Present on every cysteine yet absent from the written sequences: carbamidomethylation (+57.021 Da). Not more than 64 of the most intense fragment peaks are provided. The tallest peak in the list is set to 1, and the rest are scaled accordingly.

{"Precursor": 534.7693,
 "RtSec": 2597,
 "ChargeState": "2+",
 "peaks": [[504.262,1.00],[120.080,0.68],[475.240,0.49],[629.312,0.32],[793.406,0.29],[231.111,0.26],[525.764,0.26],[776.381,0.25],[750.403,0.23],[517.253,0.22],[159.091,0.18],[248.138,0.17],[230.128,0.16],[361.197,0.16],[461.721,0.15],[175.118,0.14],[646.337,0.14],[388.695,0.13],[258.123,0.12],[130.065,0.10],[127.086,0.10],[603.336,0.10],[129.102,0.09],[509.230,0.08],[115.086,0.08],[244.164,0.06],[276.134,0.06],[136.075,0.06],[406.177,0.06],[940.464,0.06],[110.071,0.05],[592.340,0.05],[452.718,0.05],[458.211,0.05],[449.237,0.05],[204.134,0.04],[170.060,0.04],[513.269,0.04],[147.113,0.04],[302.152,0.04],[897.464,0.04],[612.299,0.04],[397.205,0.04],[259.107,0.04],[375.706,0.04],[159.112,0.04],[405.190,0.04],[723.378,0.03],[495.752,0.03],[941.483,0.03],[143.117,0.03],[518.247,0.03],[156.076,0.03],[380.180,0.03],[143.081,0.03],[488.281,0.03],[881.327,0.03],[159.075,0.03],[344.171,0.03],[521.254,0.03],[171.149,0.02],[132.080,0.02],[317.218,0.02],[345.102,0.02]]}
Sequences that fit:
1. QFFK[+43.0058]NWR	90%
Formula: C51H69N15O11
Monoisotopic mass: 1067.5301 Da
Matched intensity: 50%
Cleavages seen: 6 of 6
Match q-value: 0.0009
Peak assignments:
ion	m/z
y1	175.118
y2	361.197
y3	475.240
y4	646.337
y5	793.406
y5²⁺	397.205
y6	940.464
b2	276.134
y2-NH3	344.171
y3-NH3	458.211
y4-NH3	629.312
y5-NH3	776.381
y5-NH3²⁺	388.695
b2-H2O	258.123
b2-NH3	259.107
b3-H2O	405.190
b3-NH3	406.177
a2	248.138
prec-H2O²⁺	525.764
F immonium	120.080
W immonium	159.091

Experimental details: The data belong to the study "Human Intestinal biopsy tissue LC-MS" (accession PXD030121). The sample was obtained from Homo sapiens. Experimental condition: material: colon biopsy tissue; clinical group: severe ulcerative colitis; treatment: none (no infliximab history). For digestion, trypsin was used. Peptides were fragmented with HCD and the spectra were recorded on Orbitrap Exploris 480.